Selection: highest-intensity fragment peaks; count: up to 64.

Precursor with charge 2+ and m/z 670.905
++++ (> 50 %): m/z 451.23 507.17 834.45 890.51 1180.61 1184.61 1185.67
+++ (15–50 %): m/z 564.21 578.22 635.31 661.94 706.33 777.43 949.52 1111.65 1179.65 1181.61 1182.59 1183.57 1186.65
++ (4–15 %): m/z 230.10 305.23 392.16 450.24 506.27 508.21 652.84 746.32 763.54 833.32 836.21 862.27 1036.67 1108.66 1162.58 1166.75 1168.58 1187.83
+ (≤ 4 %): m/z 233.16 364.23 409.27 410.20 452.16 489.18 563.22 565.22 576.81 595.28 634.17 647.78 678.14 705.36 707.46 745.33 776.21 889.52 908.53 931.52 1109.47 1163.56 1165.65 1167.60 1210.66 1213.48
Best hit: (itraq8)-SDAQAIK(itraq8)
Est. probability: 99%
Lower-ranked matches: -
Elemental formula: C44[13C]14H101N15[15N]2O18; Cleavages seen: 6 of 6; Species: Saccharomyces cerevisiae; Observed mass: 1339.795 Da
Annotated peaks: 364.23 = a1+, 392.16 = b1+, 451.23 = y1+, 452.16 = y1+ M+1, 489.18 = b2-H2O+, 507.17 = b2+, 508.21 = b2+ M+1, 564.21 = y2+, 565.22 = y2+ M+1, 578.22 = b3+, 635.31 = y3+, 661.94 = precursor-H2O++, 706.33 = b4+, 707.46 = b4+ M+1, 746.32 = y4-NH3+, 763.54 = y4+, 777.43 = b5+, 834.45 = y5+, 890.51 = b6+, 931.52 = y6-H2O+, 949.52 = y6+

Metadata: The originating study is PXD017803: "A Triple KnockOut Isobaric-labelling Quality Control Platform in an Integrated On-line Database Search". Origin (species): Saccharomyces cerevisiae. Protease used: trypsin. MS2 fragmentation method: CID. Low-resolution MS/MS; allow 0.5 m/z on fragment masses.